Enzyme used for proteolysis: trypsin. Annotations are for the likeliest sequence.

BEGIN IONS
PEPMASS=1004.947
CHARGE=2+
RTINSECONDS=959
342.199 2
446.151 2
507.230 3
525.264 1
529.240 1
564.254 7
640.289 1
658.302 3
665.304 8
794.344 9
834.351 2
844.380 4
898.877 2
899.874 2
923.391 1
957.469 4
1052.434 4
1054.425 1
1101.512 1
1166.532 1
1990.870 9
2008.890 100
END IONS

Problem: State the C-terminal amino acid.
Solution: The residue is arginine (R).

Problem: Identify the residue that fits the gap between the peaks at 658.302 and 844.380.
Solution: Measured gap 186.078 versus residue mass 186.079: a match to tryptophan (W).

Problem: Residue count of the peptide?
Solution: Peptide length = 17 residues.

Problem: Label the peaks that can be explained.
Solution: 342.20 -> b3+, 446.15 -> int. ESND, 507.23 -> y4+, 525.26 -> b5-H2O+, 529.24 -> int. NDWL, 564.25 -> y5+, 640.29 -> b6-H2O+, 658.30 -> b6+, 665.30 -> y6+, 794.34 -> y7+, 834.35 -> y14++, 844.38 -> b7+, 898.88 -> y15++, 923.39 -> y8+, 957.47 -> b8+, 1052.43 -> y9+, 1101.51 -> y10-CH4SO+, 2008.89 -> p+

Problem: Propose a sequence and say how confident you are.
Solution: {"IVESNDWLEEETGNM(+15.99)AR": "99%"}

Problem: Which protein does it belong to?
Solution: Phospholipid-transporting ATPase NEO1 (NEO1, P40527), residues 673 to 689.